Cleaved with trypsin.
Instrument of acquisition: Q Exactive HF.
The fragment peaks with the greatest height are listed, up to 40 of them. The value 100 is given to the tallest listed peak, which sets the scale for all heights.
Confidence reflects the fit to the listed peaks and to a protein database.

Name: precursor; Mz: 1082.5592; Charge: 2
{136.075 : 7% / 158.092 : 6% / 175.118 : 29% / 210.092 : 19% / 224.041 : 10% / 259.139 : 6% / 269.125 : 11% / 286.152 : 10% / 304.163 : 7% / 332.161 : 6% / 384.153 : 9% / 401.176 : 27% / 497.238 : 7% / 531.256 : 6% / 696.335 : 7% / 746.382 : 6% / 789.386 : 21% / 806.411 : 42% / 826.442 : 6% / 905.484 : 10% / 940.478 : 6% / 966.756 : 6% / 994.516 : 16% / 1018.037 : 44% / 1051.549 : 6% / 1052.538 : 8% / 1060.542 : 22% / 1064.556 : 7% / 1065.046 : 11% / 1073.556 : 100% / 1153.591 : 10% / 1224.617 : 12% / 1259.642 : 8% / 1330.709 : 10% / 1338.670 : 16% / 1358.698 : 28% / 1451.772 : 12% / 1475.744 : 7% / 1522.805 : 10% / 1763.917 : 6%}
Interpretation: ERDLQALNATFVPFSAQTR
P(correct): 99%
Modified residues: none; Theoretical neutral mass: 2163.1073 Da; Explained intensity: 79%; Cleavages seen: 12 of 18
Ion assignments: y1 175.12, y7 806.41, y8 905.48, y9 1052.54, y10 1153.59, y11 1224.62, y12 1338.67, y13 1451.77, y14 1522.81, y16 1763.92, y18++ 1018.04, b2 286.15, b3 401.18, b7 826.44, b8 940.48, b11 1259.64, b12 1358.70, y1-NH3 158.09, y2-NH3 259.14, y7-NH3 789.39, b2-NH3 269.13, b3-NH3 384.15, b4-NH3 497.24, b6-NH3 696.34, a12 1330.71, prec-H2O++ 1073.56, internal-PFS 332.16, internal-PFSAQ 531.26